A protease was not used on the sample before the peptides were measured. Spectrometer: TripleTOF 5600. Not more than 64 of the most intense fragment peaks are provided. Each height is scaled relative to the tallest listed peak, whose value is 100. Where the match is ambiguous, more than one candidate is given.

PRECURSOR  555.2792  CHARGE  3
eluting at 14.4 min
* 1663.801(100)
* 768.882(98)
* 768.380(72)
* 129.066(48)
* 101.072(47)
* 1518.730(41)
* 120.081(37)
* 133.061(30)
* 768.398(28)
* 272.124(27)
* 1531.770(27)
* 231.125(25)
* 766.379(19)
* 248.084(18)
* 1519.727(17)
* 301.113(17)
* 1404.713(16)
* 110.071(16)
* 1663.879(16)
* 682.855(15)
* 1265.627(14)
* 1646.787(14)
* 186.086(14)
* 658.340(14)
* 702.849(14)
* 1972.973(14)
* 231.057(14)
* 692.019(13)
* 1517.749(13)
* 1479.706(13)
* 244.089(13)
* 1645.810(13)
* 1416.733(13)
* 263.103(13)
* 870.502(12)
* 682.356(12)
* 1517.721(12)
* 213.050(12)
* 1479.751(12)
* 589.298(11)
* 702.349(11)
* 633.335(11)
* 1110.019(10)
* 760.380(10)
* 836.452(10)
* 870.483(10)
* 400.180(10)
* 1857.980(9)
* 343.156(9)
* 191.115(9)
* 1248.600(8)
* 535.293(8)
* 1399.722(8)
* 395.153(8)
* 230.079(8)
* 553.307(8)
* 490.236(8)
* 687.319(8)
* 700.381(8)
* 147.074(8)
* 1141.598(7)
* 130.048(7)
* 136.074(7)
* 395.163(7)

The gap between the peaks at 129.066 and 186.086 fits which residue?
They sit 57.020 apart, and that matches glycine (G) (residue mass 57.021).

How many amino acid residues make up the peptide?
Peptide length = 16 residues.

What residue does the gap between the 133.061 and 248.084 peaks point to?
The two peaks differ by 115.023; this matches aspartate (D), residue mass 115.027.

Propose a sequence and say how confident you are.
1. GAGDVAFVKHSTVFDN, secure

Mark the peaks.
p: 1663.801
y(14)++ 13C: 768.882
y(14)++: 768.380
b(2): 129.066
a(2): 101.072
y(14)-NH3: 1518.730
F immonium: 120.081
y(1): 133.061
int(GDV): 272.124
b(15): 1531.770
b(15)++: 766.379
y(2): 248.084
y(14)-NH3 13C: 1519.727
b(4): 301.113
H immonium: 110.071
y(12)++ 13C: 682.855
b(3): 186.086
y(2)-NH3: 231.057
y(14)-H2O: 1517.749
int(AGD): 244.089
b(14): 1416.733
int(FD): 263.103
y(12)++: 682.356
b(5): 400.180
int(AGDV): 343.156
b(11)++: 535.293
b(14)-NH3: 1399.722
y(3): 395.153
y(2)-H2O: 230.079

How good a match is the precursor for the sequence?
Computed m/z 555.2740, giving +9.4 ppm error.

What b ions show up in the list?
b2, b3, b4, b5, b11, b14 and b15.

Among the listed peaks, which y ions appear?
y1, y2, y3, y12 and y14.

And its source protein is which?
Serotransferrin (TF, Q29443, Bos taurus), residues 221 to 236.